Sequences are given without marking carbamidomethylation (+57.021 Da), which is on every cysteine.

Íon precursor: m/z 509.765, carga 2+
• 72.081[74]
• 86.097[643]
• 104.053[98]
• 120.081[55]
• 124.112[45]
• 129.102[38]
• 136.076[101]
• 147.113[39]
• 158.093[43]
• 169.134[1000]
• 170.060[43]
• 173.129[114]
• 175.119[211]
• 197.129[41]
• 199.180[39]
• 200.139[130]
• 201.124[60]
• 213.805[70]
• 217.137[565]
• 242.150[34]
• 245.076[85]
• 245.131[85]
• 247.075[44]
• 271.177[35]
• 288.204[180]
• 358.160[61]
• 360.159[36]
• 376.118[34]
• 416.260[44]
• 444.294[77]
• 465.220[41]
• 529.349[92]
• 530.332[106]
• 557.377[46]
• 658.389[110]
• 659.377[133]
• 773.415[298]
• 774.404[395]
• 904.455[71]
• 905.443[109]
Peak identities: 175.119 y1 +R | 288.204 y2 +L | 530.332 y4 +LQ(+0.98) | 659.377 y5 +E | 774.404 y6 +D | 905.443 y7 +M | 245.131 b2 +LM | 360.159 b3 +D | 158.093 y1-NH3 | 271.177 y2-NH3 | 217.137 a2 | 245.076 int. DE | 247.075 int. MD | 358.160 int. DEL | 376.118 int. MDE | 86.097 L/I immonium | 104.053 M immonium
Candidate: LMDELQ(+0.98)LR
Match confidence: 0.80
Neutral mass: 1017.515 Da

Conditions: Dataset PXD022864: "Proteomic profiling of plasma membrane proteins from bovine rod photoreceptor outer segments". Organisms in this study: Bos taurus and Mus musculus. Experimental condition: material: retina serial section; section number: 3. Enzyme: trypsin. Fragmentation was carried out by HCD, with Q Exactive HF as the instrument.